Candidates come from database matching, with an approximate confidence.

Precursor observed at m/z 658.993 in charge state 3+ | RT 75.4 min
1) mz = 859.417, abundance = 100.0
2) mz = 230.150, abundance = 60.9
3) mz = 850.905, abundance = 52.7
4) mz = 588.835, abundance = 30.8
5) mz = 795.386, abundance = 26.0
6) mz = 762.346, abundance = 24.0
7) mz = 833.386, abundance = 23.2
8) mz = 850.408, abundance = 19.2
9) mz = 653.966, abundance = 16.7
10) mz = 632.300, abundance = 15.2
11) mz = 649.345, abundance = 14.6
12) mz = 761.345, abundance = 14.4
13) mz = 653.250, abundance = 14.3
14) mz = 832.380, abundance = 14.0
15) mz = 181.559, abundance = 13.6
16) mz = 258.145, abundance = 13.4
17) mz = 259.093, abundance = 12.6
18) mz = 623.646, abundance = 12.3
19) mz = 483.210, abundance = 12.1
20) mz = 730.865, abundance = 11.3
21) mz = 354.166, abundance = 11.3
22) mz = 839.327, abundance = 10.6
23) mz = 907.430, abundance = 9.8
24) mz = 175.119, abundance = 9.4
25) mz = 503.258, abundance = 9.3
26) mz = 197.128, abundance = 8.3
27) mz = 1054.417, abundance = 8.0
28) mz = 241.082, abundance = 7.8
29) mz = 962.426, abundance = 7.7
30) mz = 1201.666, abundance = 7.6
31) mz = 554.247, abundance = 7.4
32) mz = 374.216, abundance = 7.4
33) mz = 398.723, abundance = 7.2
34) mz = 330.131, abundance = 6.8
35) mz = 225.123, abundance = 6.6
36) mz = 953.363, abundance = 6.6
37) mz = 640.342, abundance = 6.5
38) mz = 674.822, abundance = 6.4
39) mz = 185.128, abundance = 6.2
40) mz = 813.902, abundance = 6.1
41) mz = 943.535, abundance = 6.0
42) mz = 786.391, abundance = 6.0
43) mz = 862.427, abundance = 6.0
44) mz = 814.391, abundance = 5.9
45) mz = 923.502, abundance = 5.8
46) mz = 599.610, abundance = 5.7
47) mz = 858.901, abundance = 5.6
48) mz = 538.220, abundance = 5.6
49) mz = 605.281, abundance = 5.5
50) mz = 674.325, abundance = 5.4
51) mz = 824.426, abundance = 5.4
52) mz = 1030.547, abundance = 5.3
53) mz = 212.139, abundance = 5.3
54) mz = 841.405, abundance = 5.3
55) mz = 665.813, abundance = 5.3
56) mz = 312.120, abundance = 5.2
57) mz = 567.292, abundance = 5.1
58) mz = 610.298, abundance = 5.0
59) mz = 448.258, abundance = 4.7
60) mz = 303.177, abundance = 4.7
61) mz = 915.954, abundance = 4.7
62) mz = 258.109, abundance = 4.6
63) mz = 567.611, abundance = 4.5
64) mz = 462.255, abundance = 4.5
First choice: [Carbamidomethyl]-SIQEIQELDKDDESLR
Posterior probability: 50%
Runners-up: none of these [50%]
Peak identities:
175.119 → y1
862.427 → y7
610.298 → y10++
674.325 → y11++
730.865 → y12++
795.386 → y13++
859.417 → y14++
915.954 → y15++
258.145 → b2
665.813 → y11-NH3++
850.408 → y14-H2O++
850.905 → y14-NH3++
230.150 → a2
258.109 → int(QE)
674.822 → y11++ isotope

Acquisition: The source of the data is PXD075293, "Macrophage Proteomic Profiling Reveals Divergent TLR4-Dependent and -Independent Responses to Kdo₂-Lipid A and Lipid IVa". Sample organism: Mus musculus. Conditions of this sample: strain: immortalized bone-marrow-derived macrophages (iBMDM); material: cells; genotype: wild type; treatment: Pam3CSK4 priming then transfected Kdo2-lipid A (double stimulation); time: 6 h priming then 24 h transfection. The proteins had been digested by trypsin. Spectra from LTQ Orbitrap Elite, fragmentation method HCD.